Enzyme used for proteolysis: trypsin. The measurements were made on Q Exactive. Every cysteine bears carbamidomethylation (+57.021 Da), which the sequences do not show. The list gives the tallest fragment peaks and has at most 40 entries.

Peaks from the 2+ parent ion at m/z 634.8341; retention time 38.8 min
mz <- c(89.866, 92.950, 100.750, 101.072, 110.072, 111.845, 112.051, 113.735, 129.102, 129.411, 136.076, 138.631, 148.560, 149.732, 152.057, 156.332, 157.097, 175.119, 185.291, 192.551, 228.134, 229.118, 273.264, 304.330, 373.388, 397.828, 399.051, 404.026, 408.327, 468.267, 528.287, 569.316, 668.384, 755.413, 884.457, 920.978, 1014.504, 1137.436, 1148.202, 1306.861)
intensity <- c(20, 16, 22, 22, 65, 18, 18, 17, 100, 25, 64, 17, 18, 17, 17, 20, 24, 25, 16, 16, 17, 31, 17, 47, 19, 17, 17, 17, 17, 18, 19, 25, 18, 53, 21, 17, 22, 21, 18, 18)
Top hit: GVVEESVTGVHR (0.99)
PTMs: none; Elemental formula: C53H89N17O19; Monoisotopic mass: 1267.6521 Da; Mass error: +1.2 ppm; Intensity explained: 35%; Backbone bonds with an ion: 7 of 11; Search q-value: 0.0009; Residues the ladder does not order: G1-V2, V3-E4, G9-H11
Annotated peaks:
- y1+ +R, 175.119
- y4+ +GVH, 468.267
- y5+ +T, 569.316
- y6+ +V, 668.384
- y7+ +S, 755.413
- y8+ +E, 884.457
- b2+ +GV, 157.097
- a2+, 129.102
- imm. H, 110.072